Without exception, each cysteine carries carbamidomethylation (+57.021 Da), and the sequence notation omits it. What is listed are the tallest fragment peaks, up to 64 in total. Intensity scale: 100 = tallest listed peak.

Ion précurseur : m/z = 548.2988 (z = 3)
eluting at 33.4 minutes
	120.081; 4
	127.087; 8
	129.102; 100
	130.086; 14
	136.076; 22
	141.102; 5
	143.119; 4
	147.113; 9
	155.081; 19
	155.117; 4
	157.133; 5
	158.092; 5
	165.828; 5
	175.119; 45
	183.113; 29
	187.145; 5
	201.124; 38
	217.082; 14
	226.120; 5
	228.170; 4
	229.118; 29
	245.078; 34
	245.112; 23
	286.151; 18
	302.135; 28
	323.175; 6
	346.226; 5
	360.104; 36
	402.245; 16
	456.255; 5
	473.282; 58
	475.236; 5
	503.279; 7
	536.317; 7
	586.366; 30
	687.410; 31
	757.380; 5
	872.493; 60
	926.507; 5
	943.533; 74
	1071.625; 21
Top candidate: LDDEVKAGQTIAVQR (99%)
Formula: C69H119N21O25 | Monoisotopic mass: 1641.8686 Da | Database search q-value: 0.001 | Source protein: Succinylglutamate desuccinylase/Aspartoacylase catalytic domain-containing protein (SAMN04488557_1541, A0A1I7NC67) | Residues: 327-341
Peak identities:
	120.081; 4 (none)
	127.087; 8 (none)
	129.102; 100 (none)
	130.086; 14 (none)
	136.076; 22 (none)
	141.102; 5 (none)
	143.119; 4 (none)
	147.113; 9 (none)
	155.081; 19 (none)
	155.117; 4 (none)
	157.133; 5 (none)
	158.092; 5 (y1-17)
	165.828; 5 (none)
	175.119; 45 (y1)
	183.113; 29 (none)
	187.145; 5 (none)
	201.124; 38 (a2)
	217.082; 14 (DE-28 internal)
	226.120; 5 (none)
	228.170; 4 (VK internal)
	229.118; 29 (b2)
	245.078; 34 (DE internal)
	245.112; 23 (none)
	286.151; 18 (y2-17)
	302.135; 28 (none)
	323.175; 6 (none)
	346.226; 5 (none)
	360.104; 36 (DDE internal)
	402.245; 16 (y3)
	456.255; 5 (y4-17)
	473.282; 58 (y4)
	475.236; 5 (none)
	503.279; 7 (none)
	536.317; 7 (y10^2+)
	586.366; 30 (y5)
	687.410; 31 (y6)
	757.380; 5 (none)
	872.493; 60 (y8)
	926.507; 5 (y9-17)
	943.533; 74 (y9)
	1071.625; 21 (y10)

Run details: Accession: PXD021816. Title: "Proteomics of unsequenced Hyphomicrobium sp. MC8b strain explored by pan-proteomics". The sample analysed here came from Hyphomicrobium sp. MC8b. The sample: strain: MC8b; material: cells; medium: mineral minimal medium; time: exponential phase; genome: PRJEB40967. Proteins were digested with trypsin. The instrument used was Q Exactive HF.